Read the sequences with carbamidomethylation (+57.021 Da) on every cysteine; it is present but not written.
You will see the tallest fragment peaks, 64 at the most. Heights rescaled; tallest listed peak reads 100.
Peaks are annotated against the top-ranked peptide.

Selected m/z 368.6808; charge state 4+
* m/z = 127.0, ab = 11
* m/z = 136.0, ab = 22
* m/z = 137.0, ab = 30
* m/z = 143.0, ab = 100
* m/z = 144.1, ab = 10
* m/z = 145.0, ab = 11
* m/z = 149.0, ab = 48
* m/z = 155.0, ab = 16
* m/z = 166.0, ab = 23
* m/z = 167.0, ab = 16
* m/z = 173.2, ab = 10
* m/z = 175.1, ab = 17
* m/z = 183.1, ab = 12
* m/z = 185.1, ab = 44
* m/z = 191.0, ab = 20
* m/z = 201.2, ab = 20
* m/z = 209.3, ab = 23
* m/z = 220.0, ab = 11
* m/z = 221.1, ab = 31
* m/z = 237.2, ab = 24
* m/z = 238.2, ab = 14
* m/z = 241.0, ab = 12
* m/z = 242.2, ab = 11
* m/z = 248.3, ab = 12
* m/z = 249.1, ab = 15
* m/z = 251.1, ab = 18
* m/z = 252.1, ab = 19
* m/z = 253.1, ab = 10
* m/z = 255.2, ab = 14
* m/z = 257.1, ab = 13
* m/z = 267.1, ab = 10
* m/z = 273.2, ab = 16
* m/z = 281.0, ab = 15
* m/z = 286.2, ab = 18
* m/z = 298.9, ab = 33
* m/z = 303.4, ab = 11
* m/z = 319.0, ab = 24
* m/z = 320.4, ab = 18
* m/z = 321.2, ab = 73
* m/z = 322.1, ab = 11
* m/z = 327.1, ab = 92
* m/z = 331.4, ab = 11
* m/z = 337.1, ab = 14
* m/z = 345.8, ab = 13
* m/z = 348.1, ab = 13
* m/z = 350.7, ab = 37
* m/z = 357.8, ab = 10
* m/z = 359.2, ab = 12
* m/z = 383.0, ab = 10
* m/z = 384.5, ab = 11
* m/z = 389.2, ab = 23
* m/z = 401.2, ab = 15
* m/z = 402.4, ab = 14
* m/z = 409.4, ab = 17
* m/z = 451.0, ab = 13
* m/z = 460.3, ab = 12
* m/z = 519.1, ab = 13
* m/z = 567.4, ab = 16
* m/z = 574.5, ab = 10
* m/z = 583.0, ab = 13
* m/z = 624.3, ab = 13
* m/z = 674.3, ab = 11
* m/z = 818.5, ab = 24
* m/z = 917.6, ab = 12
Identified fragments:
321.2: y2+
185.1: y1+
818.5: y6+
191.0: a2+
567.4: y4+
917.6: y7+
Match: SMAQHVHNMDK(+8)R(+10), probability 95%
Monoisotopic mass: 1470.6939 Da; Precursor error: +0.1 ppm; Protein: Dedicator of cytokinesis protein 8 (DOCK8, Q8NF50); Precursor neutral mass: 1470.694 Da; Stretches of unproven order: S1-H5, H7-N8, M9-D10

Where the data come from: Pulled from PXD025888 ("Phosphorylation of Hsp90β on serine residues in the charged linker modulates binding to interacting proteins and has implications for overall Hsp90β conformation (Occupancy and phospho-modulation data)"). The biological source of the sample is Homo sapiens. The peptides were measured on Orbitrap Fusion. Fragments were measured at unit resolution, so match them within 0.5 m/z.